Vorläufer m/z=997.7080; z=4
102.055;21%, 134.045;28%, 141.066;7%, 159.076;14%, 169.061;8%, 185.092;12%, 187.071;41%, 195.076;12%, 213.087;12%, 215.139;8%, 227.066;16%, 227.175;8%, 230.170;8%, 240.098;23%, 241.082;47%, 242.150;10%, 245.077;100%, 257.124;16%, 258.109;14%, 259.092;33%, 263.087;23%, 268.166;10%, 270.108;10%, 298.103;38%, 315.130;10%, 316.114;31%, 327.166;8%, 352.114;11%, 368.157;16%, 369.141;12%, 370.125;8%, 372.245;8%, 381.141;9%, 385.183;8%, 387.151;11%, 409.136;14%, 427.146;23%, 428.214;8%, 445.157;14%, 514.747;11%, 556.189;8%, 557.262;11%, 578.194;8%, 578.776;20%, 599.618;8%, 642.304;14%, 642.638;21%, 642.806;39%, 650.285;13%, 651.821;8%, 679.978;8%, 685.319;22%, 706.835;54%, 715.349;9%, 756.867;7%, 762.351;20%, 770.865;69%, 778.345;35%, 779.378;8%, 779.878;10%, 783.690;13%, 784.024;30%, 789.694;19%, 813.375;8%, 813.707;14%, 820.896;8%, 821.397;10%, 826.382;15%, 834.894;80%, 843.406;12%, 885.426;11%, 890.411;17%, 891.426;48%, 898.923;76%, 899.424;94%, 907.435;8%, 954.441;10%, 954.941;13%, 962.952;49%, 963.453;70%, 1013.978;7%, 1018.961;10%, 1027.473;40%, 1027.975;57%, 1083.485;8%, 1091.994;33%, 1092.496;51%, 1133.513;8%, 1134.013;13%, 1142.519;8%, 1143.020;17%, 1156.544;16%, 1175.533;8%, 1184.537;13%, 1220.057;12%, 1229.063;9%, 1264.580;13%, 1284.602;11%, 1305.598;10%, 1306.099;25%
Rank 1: (tmt)-AAC(mmts)EQLHQQQQQQQEETTAATLLLQGEEEGEED
Conf.: 99%
Close rivals: none found
Modified residues: a TMT 6/10/11-plex tag on the N-terminus and methylthio (MMTS) blocking on C3; Chemical formula: C159[13C]4H260N45[15N]O66S2; Monoisotopic mass: 3986.7949 Da; Error: +2.0 ppm; Bonds covered: 18 of 32; Protein: Transcriptional activator protein Pur-alpha (Pura, P42669); Location: 289-321; Observed mass: 3986.803 Da; Order not shown by the fragments: A1-A2, C3-E4, T18-E28, E29-E31
Assignments:
134.05	y1
263.09	y2
578.19	y5
372.25	b2
650.29	b4
778.35	b5
891.43	b6
514.75	b7^2
1156.54	b8
578.78	b8^2
1284.60	b9
642.81	b9^2
706.84	b10^2
770.87	b11^2
834.89	b12^2
898.92	b13^2
962.95	b14^2
1027.47	b15^2
1091.99	b16^2
1142.52	b17^2
245.08	y2-H2O
762.35	b11-NH3^2
826.38	b12-NH3^2
890.41	b13-NH3^2
954.44	b14-NH3^2
1018.96	b15-NH3^2
1083.49	b16-NH3^2
1133.51	b17-H2O^2
1134.01	b17-NH3^2
1184.54	b18-NH3^2
1220.06	b19-NH3^2
1305.60	b21-H2O^2
1306.10	b21-NH3^2
159.08	GE-CO internal
169.06	GE-H2O internal
187.07	GE internal
215.14	TL internal
227.18	LL internal
240.10	EQ-H2O internal
241.08	EE-H2O internal
242.15	QL internal
257.12	QQ internal
258.11	EQ internal
259.09	EE internal
298.10	GEE-H2O internal
315.13	QGE internal
316.11	GEE internal
369.14	QEE-H2O internal
385.18	QQQ internal
387.15	QEE internal
428.21	LQGE internal
445.16	GEEE internal
102.06	E immonium
230.17	intact tag
899.42	b13^2 isotope
954.94	b14-NH3^2 isotope
963.45	b14^2 isotope
1027.98	b15^2 isotope
1092.50	b16^2 isotope
1143.02	b17^2 isotope

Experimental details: Origin (species): Mus musculus. Experimental condition: strain: C57BL/6J; material: quadriceps muscle; extract: TiO2 phosphopeptide enrichment (acetyl-lysine flow-through); sex: male; mixed groups: young, aged, aged + Corylin, pooled reference. The protease used was trypsin. The instrument used was Orbitrap Fusion Lumos.